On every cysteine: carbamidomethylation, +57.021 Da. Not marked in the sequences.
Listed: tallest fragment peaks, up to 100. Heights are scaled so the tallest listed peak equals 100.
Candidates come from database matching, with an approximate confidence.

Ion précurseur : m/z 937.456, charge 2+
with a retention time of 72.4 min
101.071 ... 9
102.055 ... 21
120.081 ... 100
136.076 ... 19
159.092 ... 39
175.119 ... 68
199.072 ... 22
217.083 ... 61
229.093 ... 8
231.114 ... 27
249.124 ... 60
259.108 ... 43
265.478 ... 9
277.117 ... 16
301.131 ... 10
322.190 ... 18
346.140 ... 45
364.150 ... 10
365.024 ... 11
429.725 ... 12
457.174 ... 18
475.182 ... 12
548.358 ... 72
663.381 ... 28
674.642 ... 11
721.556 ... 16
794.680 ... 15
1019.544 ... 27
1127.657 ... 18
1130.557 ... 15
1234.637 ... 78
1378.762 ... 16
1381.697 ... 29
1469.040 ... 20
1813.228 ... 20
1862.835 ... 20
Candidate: EFSEFSQEQVDLIFR 0.99
Mods: none | Calculated monoisotopic mass: 1872.8894 Da | Matched intensity: 70% | Backbone bonds with an ion: 9 of 14
Interpreted peaks: 175.119 -> y1, 322.190 -> y2, 548.358 -> y4, 663.381 -> y5, 1019.544 -> y8, 1234.637 -> y10, 1381.697 -> y11, 277.117 -> b2, 364.150 -> b3, 259.108 -> b2-H2O, 346.140 -> b3-H2O, 475.182 -> b4-H2O, 102.055 -> a1, 249.124 -> a2, 199.072 -> internal SE-H2O, 217.083 -> internal SE, 101.071 -> Q immonium, 120.081 -> F immonium

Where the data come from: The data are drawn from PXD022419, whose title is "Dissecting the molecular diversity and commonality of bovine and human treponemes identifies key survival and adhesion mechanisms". The sample: material: cell pellet. Digestion: trypsin. Instrument | Q Exactive.